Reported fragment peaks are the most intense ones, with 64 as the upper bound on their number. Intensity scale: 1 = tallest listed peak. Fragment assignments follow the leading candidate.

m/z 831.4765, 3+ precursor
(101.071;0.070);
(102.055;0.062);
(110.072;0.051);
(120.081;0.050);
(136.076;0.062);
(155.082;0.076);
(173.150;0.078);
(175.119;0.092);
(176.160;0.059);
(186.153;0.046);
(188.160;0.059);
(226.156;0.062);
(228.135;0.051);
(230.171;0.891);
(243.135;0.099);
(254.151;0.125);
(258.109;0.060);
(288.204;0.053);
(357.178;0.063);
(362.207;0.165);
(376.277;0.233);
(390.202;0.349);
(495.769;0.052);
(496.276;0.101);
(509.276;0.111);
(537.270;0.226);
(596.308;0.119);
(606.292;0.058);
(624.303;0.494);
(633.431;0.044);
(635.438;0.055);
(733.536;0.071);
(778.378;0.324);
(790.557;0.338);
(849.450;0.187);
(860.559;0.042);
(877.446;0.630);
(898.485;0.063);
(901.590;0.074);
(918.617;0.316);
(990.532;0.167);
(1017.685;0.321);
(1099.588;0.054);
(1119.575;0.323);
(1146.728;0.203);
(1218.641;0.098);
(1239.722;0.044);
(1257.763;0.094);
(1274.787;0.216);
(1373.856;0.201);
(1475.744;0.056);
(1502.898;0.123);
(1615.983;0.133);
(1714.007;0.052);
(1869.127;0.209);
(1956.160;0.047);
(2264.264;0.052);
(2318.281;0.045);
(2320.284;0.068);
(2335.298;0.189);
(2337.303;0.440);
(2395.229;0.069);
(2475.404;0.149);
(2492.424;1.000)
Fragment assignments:
y1 376.277
y2 733.536
y3 790.557
y4 918.617
y5 1017.685
y6 1146.728
y7 1274.787
y8 1373.856
y9 1502.898
y10 1615.983
y13 1869.127
y14 1956.160
b1 390.202
b2 537.270
b3 624.303
b5 778.378
b6 877.446
b7 990.532
b8 1119.575
b9 1218.641
b11 1475.744
y4-NH3 901.590
y7-NH3 1257.763
b3-H2O 606.292
a1 362.207
a2 509.276
a3 596.308
a6 849.450
precursor 2492.424
int PG 155.082
int VQ 228.135
int IE 243.135
int PGV 254.151
int QE 258.109
int EVQ 357.178
int PGVIE 496.276
immonium Q 101.071
immonium E 102.055
immonium F 120.081
whole tag 230.171
Best match: (+229.16)-C(+57.02)FSPGVIEVQEVQGK(+229.16)K(+229.16)
Confidence: confident, 99%
PTMs: a TMT 6/10/11-plex tag on the N-terminus, carbamidomethylation on C1, a TMT 6/10/11-plex tag on K15 and a TMT 6/10/11-plex tag on K16 | Calculated monoisotopic mass: 2491.4077 Da | Precursor mass error: -0.0 ppm | Matched intensity: 81% | Bond coverage: 14 of 15 | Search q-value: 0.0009 | From protein: DNA-directed RNA polymerases I and III subunit RPAC1 (POLR1C, O15160) | Position in protein: 256-271

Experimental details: Source organism: Homo sapiens. Sample details: strain: iPSC line with NKX2-1 GFP and SFTPC tdTomato reporters; material: iPSC-derived alveolar epithelial type 2 cells; genotype: doxycycline-inducible KRAS G12D in AAVS1; extract: whole proteome; tmt mix: doxycycline vs vehicle. Enzymatic digestion was performed using trypsin. Instrument | Q Exactive HF-X. Peaks come from MaxQuant's processed lists, in which most multiply charged fragments are given as 1+.